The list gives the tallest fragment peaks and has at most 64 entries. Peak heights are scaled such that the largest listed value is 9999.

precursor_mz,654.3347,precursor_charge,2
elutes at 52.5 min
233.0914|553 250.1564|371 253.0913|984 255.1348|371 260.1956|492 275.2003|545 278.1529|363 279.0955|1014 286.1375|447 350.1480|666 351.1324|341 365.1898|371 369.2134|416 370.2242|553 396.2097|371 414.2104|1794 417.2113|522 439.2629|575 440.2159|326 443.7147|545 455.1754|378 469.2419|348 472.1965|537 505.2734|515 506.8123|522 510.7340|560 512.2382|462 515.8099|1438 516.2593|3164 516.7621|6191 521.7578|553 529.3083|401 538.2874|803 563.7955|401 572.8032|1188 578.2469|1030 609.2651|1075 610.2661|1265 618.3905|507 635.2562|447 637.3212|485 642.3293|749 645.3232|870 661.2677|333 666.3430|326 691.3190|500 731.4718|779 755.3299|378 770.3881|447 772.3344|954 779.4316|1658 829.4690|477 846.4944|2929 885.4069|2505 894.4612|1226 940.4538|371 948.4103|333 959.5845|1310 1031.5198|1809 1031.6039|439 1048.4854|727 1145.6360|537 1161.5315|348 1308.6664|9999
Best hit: YIHDLQDYIK (0.99)
Mods: none | Chemical formula: C61H90N14O18 | Mass error: -0.7 ppm | Cleavages seen: 8 of 9 | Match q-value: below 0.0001 | Source protein: 2,3-bisphosphoglycerate-independent phosphoglycerate mutase (gpmI, A5FJ26) | Taxon: Flavobacterium johnsoniae | Neutral mass: 1306.655 Da
What each peak is:
- y2, 260.1956
- b3-H2O, 396.2097
- b3, 414.2104
- y8^2, 516.2593
- y4, 538.2874
- y9-H2O^2, 563.7955
- y9^2, 572.8032
- b5, 642.3293
- precursor-H2O^2, 645.3232
- y5, 666.3430
- b6, 770.3881
- y6, 779.4316
- b7, 885.4069
- y7, 894.4612
- y8, 1031.5198
- b8, 1048.4854

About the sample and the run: Species of origin: Flavobacterium johnsoniae. Experimental condition: medium: CYE medium. Proteolysis: trypsin. The instrument used was timsTOF Pro.